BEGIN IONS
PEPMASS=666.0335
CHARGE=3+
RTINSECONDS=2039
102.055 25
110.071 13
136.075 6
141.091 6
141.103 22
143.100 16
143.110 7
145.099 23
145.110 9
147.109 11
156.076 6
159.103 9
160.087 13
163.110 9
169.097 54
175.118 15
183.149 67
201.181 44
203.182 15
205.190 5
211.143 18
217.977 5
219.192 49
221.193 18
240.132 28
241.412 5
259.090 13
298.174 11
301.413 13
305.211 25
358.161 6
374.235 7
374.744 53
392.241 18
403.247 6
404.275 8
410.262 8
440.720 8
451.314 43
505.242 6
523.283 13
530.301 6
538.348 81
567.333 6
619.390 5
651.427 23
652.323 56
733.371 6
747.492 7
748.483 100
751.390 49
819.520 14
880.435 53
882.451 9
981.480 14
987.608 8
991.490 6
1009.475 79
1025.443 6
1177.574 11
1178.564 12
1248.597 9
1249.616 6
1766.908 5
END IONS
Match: [iTRAQ8plex]-SMEVEEPAAPISK[iTRAQ8plex] (99%)
Modifications: an iTRAQ 8-plex tag on the N-terminus and an iTRAQ 8-plex tag on K13 | Chemical formula: C73[13C]14H146N20[15N]2O28S | Precursor error: -1.1 ppm | Share of listed intensity explained: 70% | Cleavages seen: 11 of 12 | Protein: Uncharacterized protein (C7M84_010065, A0A3R7Q8Y7) | Observed mass: 1995.079 Da | Order not shown by the fragments: P7-A8
Ion assignments: 451.31 y1; 538.35 y2; 651.43 y3; 748.48 y4; 374.74 y4(2+); 819.52 y5; 410.26 y5(2+); 987.61 y7; 392.24 b1; 523.28 b2; 652.32 b3; 751.39 b4; 880.44 b5; 1009.48 b6; 1177.57 b8; 1248.60 b9; 733.37 b4-18; 981.48 a6; 141.10 PA-28 internal; 169.10 PA internal; 183.15 PI-28 internal; 211.14 PI internal; 240.13 PAA internal; 259.09 EE internal; 298.17 PIS internal; 358.16 EVE internal; 102.06 imm(E); 305.21 tag ion

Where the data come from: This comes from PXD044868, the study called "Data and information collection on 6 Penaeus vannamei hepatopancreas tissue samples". Species: Penaeus vannamei. The protease used was trypsin. The data come from Q Exactive HF.